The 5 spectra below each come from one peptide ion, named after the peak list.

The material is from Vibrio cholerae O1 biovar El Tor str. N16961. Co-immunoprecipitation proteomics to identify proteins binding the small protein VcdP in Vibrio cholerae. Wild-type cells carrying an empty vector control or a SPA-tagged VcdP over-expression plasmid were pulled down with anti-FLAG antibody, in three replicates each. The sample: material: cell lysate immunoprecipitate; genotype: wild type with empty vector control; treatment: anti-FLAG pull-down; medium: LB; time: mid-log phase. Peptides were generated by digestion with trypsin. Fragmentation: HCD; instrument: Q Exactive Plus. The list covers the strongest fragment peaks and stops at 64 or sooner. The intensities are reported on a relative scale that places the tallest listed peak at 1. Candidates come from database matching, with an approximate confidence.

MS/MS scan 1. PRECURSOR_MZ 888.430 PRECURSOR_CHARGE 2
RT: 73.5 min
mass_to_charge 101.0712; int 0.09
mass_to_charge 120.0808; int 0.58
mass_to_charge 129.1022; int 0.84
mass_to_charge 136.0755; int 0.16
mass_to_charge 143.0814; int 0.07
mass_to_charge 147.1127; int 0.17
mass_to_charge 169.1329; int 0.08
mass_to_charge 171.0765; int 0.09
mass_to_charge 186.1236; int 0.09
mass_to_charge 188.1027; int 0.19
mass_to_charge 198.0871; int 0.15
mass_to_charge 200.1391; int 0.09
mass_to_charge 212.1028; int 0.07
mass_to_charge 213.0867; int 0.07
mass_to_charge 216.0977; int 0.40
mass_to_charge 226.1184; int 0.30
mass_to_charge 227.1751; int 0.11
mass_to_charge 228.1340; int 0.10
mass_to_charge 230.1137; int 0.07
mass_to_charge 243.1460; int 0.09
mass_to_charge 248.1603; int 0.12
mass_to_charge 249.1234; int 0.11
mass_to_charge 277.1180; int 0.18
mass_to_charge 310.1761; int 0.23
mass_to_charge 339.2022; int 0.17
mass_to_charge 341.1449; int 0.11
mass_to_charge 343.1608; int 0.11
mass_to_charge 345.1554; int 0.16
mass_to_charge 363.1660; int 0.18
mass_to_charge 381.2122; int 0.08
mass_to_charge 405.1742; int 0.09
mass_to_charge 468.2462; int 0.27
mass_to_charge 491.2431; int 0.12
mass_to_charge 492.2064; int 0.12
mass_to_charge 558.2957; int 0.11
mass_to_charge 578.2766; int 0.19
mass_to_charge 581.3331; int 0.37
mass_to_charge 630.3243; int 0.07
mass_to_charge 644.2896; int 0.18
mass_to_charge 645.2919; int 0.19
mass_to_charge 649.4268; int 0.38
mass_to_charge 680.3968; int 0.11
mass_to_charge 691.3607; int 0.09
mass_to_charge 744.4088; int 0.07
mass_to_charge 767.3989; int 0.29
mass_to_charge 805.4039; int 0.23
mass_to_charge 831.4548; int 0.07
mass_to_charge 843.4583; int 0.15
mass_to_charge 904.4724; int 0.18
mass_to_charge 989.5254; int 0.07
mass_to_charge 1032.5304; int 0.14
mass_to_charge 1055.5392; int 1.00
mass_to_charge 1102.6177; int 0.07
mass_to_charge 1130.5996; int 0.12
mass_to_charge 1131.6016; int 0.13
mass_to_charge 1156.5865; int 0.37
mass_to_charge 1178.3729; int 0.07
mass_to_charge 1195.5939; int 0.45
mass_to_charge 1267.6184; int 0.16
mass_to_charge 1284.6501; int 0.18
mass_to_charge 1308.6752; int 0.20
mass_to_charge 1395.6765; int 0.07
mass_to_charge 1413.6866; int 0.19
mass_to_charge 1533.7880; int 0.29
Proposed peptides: {"NTFEQTPDYVLSAYK": 0.99}
Annotated peaks:
| m/z | ion |
|---|---|
| 101.0712 | imm. Q |
| 120.0808 | imm. F |
| 129.1022 | y1-H2O+ |
| 136.0755 | imm. Y |
| 147.1127 | y1+ |
| 188.1027 | a2+ |
| 198.0871 | b2-H2O+ |
| 212.1028 | int(QT-H2O) |
| 213.0867 | int(PD) |
| 216.0977 | b2+ |
| 230.1137 | int(QT) |
| 249.1234 | int(TF) |
| 277.1180 | int(FE) |
| 310.1761 | y2+ |
| 345.1554 | b3-H2O+ |
| 363.1660 | b3+ |
| 381.2122 | y3+ |
| 405.1742 | int(FEQ) |
| 468.2462 | y4+ |
| 492.2064 | b4+ |
| 581.3331 | y5+ |
| 680.3968 | y6+ |
| 843.4583 | y7+ |
| 1055.5392 | y9+ |
| 1156.5865 | y10+ |
| 1267.6184 | y11-NH3+ |
| 1284.6501 | y11+ |
| 1395.6765 | y12-H2O+ |
| 1413.6866 | y12+ |

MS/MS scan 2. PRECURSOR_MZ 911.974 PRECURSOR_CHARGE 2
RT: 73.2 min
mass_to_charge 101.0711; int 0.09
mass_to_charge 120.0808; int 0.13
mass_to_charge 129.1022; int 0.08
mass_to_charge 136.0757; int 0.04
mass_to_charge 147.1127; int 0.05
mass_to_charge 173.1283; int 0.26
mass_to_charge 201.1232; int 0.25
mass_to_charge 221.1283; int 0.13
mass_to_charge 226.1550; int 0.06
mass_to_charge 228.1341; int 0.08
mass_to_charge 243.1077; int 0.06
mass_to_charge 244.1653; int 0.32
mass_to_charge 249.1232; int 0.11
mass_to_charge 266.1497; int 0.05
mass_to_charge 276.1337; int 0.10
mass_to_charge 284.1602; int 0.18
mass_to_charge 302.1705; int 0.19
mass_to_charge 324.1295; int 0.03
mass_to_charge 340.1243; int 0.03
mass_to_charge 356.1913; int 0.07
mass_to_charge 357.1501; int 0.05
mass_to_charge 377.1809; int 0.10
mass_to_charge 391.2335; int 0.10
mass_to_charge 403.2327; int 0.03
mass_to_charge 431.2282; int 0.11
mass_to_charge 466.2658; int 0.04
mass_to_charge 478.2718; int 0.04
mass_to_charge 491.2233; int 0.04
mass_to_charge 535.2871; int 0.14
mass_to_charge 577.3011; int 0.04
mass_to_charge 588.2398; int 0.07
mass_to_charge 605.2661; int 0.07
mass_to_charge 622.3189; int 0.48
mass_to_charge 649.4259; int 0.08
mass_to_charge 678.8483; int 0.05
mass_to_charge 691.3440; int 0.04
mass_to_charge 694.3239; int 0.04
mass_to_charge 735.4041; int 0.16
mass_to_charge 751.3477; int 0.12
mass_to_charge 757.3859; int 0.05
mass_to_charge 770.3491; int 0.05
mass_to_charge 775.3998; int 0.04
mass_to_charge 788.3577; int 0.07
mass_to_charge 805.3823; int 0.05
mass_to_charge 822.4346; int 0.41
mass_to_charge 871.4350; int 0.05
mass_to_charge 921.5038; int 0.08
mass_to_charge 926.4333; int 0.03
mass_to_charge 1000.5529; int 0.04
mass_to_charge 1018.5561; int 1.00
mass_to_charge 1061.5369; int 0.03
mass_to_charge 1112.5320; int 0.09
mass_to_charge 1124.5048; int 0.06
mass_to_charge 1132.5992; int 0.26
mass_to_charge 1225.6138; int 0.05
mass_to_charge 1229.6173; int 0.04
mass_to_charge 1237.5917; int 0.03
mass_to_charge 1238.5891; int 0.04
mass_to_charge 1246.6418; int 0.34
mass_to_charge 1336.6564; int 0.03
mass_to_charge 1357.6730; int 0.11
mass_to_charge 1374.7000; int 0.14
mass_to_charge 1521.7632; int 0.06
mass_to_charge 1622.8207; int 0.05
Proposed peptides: {"TVTFQNNPVSISGSFPK": 0.99}
Annotated peaks:
| m/z | ion |
|---|---|
| 101.0711 | imm. Q |
| 120.0808 | imm. F |
| 129.1022 | y1-H2O+ |
| 147.1127 | y1+ |
| 173.1283 | a2+ |
| 201.1232 | b2+ |
| 221.1283 | int(TF-CO) |
| 226.1550 | y2-H2O+ |
| 243.1077 | int(QN) |
| 244.1653 | y2+ |
| 249.1232 | int(TF) |
| 276.1337 | int(FQ) |
| 284.1602 | b3-H2O+ |
| 302.1705 | b3+ |
| 357.1501 | int(QNN) |
| 377.1809 | int(TFQ) |
| 391.2335 | y3+ |
| 431.2282 | b4-H2O+ |
| 491.2233 | int(TFQN) |
| 535.2871 | y5+ |
| 577.3011 | b5+ |
| 622.3189 | y6+ |
| 678.8483 | y13-H2O++ |
| 691.3440 | b6+ |
| 735.4041 | y7+ |
| 788.3577 | b7-NH3+ |
| 805.3823 | b7+ |
| 822.4346 | y8+ |
| 921.5038 | y9+ |
| 1000.5529 | y10-H2O+ |
| 1018.5561 | y10+ |
| 1132.5992 | y11+ |
| 1229.6173 | y12-NH3+ |
| 1246.6418 | y12+ |
| 1357.6730 | y13-NH3+ |
| 1374.7000 | y13+ |
| 1521.7632 | y14+ |
| 1622.8207 | y15+ |

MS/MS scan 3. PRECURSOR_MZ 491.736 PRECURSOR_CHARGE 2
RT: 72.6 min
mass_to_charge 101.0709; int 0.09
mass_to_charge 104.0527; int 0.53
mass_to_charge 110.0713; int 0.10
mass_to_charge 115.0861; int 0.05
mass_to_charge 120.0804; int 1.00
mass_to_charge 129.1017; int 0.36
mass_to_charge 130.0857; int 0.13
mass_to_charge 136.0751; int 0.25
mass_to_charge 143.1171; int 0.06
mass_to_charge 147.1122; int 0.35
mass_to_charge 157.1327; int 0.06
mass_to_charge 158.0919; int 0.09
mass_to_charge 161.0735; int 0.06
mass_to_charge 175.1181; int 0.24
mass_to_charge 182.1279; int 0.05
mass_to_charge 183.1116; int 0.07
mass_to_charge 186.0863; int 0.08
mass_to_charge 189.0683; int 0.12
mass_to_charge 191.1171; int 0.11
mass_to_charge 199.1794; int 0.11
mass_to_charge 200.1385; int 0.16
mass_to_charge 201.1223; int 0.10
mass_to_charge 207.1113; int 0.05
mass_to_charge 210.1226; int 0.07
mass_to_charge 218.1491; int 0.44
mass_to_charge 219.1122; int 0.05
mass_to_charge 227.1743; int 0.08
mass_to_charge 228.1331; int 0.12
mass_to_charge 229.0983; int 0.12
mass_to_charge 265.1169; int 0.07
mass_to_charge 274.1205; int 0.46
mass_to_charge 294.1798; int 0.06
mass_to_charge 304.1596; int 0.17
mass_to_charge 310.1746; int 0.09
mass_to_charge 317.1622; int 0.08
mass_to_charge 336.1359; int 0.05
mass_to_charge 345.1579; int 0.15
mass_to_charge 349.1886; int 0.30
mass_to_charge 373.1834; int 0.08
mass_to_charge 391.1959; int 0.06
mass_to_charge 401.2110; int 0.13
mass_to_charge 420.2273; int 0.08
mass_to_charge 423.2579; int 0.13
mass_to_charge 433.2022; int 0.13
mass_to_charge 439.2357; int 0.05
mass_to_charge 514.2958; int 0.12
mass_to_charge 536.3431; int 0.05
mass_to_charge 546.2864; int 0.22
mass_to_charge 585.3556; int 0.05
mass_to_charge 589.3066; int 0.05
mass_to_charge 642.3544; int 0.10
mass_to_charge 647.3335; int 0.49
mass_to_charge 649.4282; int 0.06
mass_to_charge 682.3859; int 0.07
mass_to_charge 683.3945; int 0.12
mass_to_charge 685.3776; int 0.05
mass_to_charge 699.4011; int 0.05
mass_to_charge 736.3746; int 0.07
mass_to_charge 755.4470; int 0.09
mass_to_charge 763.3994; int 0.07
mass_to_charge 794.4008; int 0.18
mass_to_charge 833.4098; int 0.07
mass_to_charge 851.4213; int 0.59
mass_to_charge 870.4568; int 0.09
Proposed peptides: {"MGFTIEER": 0.99}
Annotated peaks:
| m/z | ion |
|---|---|
| 104.0527 | imm. M |
| 120.0804 | imm. F |
| 158.0919 | y1-NH3+ |
| 161.0735 | a2+ |
| 175.1181 | y1+ |
| 189.0683 | b2+ |
| 304.1596 | y2+ |
| 336.1359 | b3+ |
| 433.2022 | y3+ |
| 546.2864 | y4+ |
| 647.3335 | y5+ |
| 794.4008 | y6+ |
| 833.4098 | y7-H2O+ |
| 851.4213 | y7+ |

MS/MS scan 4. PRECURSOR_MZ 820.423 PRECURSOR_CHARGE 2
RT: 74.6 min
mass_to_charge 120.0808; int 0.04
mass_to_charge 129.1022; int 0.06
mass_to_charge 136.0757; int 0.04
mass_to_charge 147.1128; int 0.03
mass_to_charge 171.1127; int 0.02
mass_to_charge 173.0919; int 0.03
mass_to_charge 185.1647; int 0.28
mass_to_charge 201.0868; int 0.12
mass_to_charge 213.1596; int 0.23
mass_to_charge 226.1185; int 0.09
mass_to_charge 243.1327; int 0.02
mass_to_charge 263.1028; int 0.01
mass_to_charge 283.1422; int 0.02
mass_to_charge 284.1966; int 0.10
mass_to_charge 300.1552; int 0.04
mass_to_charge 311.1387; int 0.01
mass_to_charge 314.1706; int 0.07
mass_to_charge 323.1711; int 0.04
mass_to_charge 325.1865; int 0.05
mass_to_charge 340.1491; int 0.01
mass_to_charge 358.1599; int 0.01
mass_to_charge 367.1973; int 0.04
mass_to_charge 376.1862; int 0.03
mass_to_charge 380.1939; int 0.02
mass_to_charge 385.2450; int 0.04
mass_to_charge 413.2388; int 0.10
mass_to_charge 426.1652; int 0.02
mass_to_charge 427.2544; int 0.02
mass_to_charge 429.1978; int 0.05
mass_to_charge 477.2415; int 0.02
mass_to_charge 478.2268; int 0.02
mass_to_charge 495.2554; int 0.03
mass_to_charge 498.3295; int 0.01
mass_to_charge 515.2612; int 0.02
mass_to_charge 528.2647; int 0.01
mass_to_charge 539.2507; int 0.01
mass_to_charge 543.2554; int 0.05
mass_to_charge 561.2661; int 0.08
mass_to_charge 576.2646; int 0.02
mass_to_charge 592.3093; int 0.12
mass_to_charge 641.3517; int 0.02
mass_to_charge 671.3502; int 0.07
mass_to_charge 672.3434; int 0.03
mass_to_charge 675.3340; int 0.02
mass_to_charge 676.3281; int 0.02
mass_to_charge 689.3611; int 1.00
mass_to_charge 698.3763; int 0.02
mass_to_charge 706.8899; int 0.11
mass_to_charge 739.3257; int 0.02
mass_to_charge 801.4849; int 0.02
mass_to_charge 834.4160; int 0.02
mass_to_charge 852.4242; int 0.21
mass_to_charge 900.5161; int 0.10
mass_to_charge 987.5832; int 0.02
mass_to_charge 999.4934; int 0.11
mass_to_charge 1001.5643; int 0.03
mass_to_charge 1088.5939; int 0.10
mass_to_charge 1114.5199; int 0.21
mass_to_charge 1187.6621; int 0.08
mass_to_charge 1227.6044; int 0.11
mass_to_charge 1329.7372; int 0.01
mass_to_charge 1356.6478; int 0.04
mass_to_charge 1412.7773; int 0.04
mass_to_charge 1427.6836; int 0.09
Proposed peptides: {"LVAELDFYPPQGYK": 0.99}
Annotated peaks:
| m/z | ion |
|---|---|
| 120.0808 | imm. F |
| 129.1022 | y1-H2O+ |
| 136.0757 | imm. Y |
| 147.1128 | y1+ |
| 171.1127 | int(VA) |
| 173.0919 | int(AE-CO) |
| 185.1647 | a2+ |
| 201.0868 | int(AE) |
| 213.1596 | b2+ |
| 226.1185 | int(PQ) |
| 243.1327 | int(EL) |
| 263.1028 | int(DF) |
| 283.1422 | int(PQG) |
| 284.1966 | b3+ |
| 300.1552 | int(VAE) |
| 311.1387 | int(FY) |
| 314.1706 | int(AEL) |
| 323.1711 | int(PPQ) |
| 340.1491 | int(ELD-H2O) |
| 358.1599 | int(ELD) |
| 367.1973 | y3+ |
| 376.1862 | int(LDF) |
| 380.1939 | int(PPQG) |
| 385.2450 | a4+ |
| 413.2388 | b4+ |
| 426.1652 | int(DFY) |
| 429.1978 | int(AELD) |
| 478.2268 | y4-NH3+ |
| 495.2554 | y4+ |
| 539.2507 | int(LDFY) |
| 543.2554 | int(PPQGY) |
| 592.3093 | y5+ |
| 641.3517 | b6+ |
| 689.3611 | y6+ |
| 852.4242 | y7+ |
| 999.4934 | y8+ |
| 1114.5199 | y9+ |
| 1227.6044 | y10+ |
| 1356.6478 | y11+ |
| 1427.6836 | y12+ |

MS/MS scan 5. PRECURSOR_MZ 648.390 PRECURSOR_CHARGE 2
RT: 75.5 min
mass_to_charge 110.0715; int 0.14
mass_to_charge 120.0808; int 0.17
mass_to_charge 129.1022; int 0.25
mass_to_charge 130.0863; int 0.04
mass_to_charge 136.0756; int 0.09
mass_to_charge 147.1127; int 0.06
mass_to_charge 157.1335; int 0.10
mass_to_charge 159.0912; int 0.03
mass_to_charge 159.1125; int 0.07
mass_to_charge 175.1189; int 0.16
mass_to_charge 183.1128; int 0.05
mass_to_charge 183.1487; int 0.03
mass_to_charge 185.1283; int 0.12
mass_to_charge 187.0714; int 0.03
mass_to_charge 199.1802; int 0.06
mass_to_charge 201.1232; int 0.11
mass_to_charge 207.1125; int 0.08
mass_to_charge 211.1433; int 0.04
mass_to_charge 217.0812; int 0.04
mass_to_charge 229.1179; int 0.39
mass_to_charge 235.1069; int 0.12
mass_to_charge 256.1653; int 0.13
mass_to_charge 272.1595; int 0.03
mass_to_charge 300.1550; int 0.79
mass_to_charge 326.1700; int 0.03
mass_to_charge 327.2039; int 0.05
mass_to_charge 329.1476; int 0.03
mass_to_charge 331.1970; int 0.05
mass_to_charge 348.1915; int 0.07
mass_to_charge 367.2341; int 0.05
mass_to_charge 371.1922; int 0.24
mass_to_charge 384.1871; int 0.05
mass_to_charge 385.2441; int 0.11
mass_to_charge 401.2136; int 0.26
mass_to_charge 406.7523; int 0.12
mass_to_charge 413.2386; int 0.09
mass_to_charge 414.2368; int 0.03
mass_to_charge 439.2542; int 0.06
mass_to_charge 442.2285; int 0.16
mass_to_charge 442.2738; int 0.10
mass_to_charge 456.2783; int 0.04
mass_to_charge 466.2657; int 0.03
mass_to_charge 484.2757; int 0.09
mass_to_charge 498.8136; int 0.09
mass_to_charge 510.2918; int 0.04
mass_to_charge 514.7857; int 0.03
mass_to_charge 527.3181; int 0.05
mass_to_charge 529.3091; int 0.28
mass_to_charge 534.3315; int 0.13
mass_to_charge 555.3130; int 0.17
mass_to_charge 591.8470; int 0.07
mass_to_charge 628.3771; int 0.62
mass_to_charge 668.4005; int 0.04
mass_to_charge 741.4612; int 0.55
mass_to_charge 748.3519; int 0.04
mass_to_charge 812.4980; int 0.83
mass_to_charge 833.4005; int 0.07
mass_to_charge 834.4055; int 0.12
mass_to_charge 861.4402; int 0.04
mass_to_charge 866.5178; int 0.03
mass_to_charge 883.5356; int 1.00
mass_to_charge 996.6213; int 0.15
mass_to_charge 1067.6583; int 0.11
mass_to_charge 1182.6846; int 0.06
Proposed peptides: {"LDALAAIVKPER": 0.99}
Annotated peaks:
| m/z | ion |
|---|---|
| 157.1335 | int(AL-CO) |
| 175.1189 | y1+ |
| 185.1283 | int(AL) |
| 187.0714 | int(DA) |
| 201.1232 | a2+ |
| 229.1179 | b2+ |
| 256.1653 | int(ALA) |
| 272.1595 | a3+ |
| 300.1550 | b3+ |
| 327.2039 | int(ALAA) |
| 371.1922 | int(DALA) |
| 384.1871 | y3-NH3+ |
| 385.2441 | a4+ |
| 401.2136 | y3+ |
| 406.7523 | y7++ |
| 413.2386 | b4+ |
| 442.2738 | y8++ |
| 456.2783 | a5+ |
| 466.2657 | b5-H2O+ |
| 484.2757 | b5+ |
| 498.8136 | y9++ |
| 527.3181 | a6+ |
| 529.3091 | y4+ |
| 534.3315 | y10++ |
| 555.3130 | b6+ |
| 591.8470 | y11++ |
| 628.3771 | y5+ |
| 668.4005 | b7+ |
| 741.4612 | y6+ |
| 812.4980 | y7+ |
| 883.5356 | y8+ |
| 996.6213 | y9+ |
| 1067.6583 | y10+ |
| 1182.6846 | y11+ |